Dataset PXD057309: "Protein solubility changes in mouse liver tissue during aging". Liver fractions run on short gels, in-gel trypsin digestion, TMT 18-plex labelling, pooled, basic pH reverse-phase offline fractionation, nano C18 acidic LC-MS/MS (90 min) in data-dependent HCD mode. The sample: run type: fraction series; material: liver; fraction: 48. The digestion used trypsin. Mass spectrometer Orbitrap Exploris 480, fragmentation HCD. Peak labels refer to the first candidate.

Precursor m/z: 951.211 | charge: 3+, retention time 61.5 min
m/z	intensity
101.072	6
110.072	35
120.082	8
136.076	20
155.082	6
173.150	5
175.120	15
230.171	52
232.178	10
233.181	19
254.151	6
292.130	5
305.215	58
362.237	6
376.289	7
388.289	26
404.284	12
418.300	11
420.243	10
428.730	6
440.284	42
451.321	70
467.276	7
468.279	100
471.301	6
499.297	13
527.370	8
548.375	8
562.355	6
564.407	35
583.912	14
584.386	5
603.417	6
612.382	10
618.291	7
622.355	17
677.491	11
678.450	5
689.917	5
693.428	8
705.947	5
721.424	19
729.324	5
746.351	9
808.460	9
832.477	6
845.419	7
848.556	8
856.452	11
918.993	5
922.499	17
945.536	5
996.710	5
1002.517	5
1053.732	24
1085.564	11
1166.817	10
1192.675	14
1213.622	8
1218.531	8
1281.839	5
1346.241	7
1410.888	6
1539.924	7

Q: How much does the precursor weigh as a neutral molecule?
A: Mass (neutral) 2850.611 Da, computed as (m/z − 1.00728) × 3.

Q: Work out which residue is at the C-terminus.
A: It is lysine (K).

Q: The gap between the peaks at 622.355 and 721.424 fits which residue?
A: Gap of 99.069 observed, consistent with residue mass 99.068 for valine (V).

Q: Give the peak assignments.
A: imm. Q (101.072); imm. Y (136.076); int PG (155.082); int PGV (254.151); int YQ (292.130); whole tag (305.215); a1+ (440.284); y1+ (451.321); b1+ (468.279); y4++ (527.370); y2+ (564.407); y5++ (583.912); int IGK[TMTpro] (603.417); int PGVSNY (618.291); b3+ (622.355); a4+ (693.428); y7++ (705.947); b4+ (721.424); b5+ (808.460); b6+ (922.499); precursor-NH3+++ (945.536); y3+ (996.710); y4+ (1053.732); b7+ (1085.564); y5+ (1166.817); y16++ (1192.675); b8+ (1213.622); y6+ (1281.839); y7+ (1410.888); y8+ (1539.924)

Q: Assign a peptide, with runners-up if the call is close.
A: [TMTpro]-YPGVSNYQVEEDIGK[TMTpro]LK[TMTpro]
ID confidence: 0.99

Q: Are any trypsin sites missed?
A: The missed-cleavage count is 1, with no cut after K15.